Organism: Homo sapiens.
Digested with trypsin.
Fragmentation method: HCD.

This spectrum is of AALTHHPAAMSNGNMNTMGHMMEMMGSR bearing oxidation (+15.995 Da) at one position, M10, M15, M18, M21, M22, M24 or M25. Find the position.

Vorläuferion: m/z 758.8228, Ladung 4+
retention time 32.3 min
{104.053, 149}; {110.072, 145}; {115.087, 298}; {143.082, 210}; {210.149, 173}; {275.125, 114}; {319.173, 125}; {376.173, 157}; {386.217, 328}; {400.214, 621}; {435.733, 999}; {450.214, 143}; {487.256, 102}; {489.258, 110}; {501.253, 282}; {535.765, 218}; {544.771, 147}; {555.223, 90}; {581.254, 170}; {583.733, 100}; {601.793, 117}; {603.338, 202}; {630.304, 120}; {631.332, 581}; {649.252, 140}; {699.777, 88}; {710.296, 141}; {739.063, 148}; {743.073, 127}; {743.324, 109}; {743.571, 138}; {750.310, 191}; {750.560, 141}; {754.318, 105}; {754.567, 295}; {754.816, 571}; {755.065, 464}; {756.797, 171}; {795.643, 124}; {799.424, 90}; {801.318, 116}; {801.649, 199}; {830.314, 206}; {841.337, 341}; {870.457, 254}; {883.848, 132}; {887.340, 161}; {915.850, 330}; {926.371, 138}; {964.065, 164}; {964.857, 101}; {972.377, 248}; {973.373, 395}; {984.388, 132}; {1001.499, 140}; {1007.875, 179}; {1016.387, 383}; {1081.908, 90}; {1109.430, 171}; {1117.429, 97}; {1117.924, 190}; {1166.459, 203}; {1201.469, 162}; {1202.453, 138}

Supporting ion data: y11++ at 649.252, y12++ at 699.777 and y13++ at 756.797. Fit: M15, not M18. It is M15, and not M10, that fits b10++ at 501.253, y16++ at 915.850 and y18++ at 1016.387. Agreement with y8+ at 972.377, y9+ at 1109.430 and y10+ at 1166.459 is found for M15 but not for M21. The location is M15: AALTHHPAAMSNGNM[+15.9949]NTMGHMMEMMGSR.

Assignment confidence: very strong, 99%
Fragment matches: imm(M) 104.053 | imm(H) 110.072 | a2+ 115.087 | b2+ 143.082 | int HH 275.125 | y3+ 319.173 | int THH 376.173 | b8++ 400.214 | b9++ 435.733 | y4+ 450.214 | int LTHH 489.258 | b10++ 501.253 | b11-H2O++ 535.765 | b11++ 544.771 | y9++ 555.223 | y5+ 581.254 | y10++ 583.733 | b12++ 601.793 | a6+ 603.338 | b13++ 630.304 | b6+ 631.332 | y11++ 649.252 | y12++ 699.777 | y6+ 710.296 | prec-H2O++++ 754.318 | prec-NH3++++ 754.567 | prec-NH3++++ M+1 754.816 | prec-NH3++++ M+2 755.065 | y13++ 756.797 | b8+ 799.424 | y22+++ 801.318 | y22+++ M+1 801.649 | y14++ 830.314 | y7+ 841.337 | b9+ 870.457 | y16-CH4SO++ 883.848 | y15++ 887.340 | y16++ 915.850 | y25+++ 926.371 | y26+++ 964.065 | y8+ 972.377 | y18-CH4SO++ 984.388 | b10+ 1001.499 | y18-NH3++ 1007.875 | y18++ 1016.387 | y19++ 1081.908 | y9+ 1109.430 | y20++ 1117.429 | y20++ M+1 1117.924 | y10+ 1166.459 | y22++ 1201.469